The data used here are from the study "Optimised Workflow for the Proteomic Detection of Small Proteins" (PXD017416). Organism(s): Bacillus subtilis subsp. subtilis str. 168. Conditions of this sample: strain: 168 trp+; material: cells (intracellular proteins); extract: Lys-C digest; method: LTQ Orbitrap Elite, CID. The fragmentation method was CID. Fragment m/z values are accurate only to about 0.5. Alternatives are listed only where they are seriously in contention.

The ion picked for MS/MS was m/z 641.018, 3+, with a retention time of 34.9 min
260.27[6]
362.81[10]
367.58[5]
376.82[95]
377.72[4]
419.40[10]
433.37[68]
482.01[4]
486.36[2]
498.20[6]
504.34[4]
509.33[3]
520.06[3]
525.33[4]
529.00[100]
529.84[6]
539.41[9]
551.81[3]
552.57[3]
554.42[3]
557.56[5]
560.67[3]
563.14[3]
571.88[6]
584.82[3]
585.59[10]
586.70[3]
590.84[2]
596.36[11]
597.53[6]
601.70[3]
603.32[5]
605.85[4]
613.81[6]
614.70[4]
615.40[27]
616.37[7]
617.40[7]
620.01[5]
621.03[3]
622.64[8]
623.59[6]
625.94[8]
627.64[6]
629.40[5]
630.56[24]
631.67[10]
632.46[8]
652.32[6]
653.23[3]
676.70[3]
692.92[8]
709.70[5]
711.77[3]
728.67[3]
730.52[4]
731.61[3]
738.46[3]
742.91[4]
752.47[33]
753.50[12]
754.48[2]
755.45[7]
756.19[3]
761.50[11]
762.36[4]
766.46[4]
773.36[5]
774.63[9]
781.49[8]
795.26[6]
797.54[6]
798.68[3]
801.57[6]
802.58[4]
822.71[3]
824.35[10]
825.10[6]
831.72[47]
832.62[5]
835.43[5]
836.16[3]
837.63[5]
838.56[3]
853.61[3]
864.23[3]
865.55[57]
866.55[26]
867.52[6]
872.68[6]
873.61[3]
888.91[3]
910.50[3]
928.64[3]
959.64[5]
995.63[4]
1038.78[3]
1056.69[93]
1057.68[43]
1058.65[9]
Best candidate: REISEHIPSAALIEDIK
ID confidence: 99%
Intensity explained: 63%
Backbone bonds with an ion: 10 of 16
Organism: Bacillus subtilis
Termini: one end was not made by the enzyme
Fragment assignments:
y10++	529.00
b6++	376.82
y10	1056.69
b7++	433.37
b7	865.55
b15++	831.72
y10 13C	1057.68
b6	752.47
b5	615.40
b7 13C	866.55
b6 13C	753.50
b11++	596.36
y11++	585.59
y5	617.40
b5 13C	616.37
y8	872.68
y7	801.57
y2	260.27
y9	959.64
y6	730.52
y4	504.34
y7 13C	802.58
y8 13C	873.61